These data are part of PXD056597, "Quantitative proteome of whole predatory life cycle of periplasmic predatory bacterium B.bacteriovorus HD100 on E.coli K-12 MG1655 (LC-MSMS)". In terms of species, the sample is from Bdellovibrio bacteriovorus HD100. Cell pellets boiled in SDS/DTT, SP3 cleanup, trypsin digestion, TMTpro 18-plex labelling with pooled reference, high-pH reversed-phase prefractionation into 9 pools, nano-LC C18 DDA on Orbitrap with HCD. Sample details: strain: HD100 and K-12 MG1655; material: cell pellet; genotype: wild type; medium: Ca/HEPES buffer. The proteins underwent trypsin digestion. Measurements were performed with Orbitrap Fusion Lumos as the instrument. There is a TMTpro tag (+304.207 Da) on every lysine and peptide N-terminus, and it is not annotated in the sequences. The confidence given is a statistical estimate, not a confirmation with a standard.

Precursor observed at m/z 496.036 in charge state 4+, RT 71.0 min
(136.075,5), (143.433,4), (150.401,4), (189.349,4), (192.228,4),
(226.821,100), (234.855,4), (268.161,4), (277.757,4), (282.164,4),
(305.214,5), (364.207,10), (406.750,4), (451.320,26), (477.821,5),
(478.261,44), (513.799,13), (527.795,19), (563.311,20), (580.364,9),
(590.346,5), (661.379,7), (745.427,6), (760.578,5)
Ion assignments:
y1	451.320
y2	580.364
b3	590.346
b4++	364.207
b6++	478.261
b7++	527.795
b8++	563.311
imm. Y	136.075
intact tag	305.214
Candidate sequences:
* EGVHLDVAYLEK	99%
Molecular formula: C78[13C]14H147N17[15N]4O26
Calculated monoisotopic mass: 1980.1177 Da
Share of listed intensity explained: 45%
Bond coverage: 7 of 11
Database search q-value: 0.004
Species: Bdellovibrio bacteriovorus
Measured neutral mass: 1980.115 Da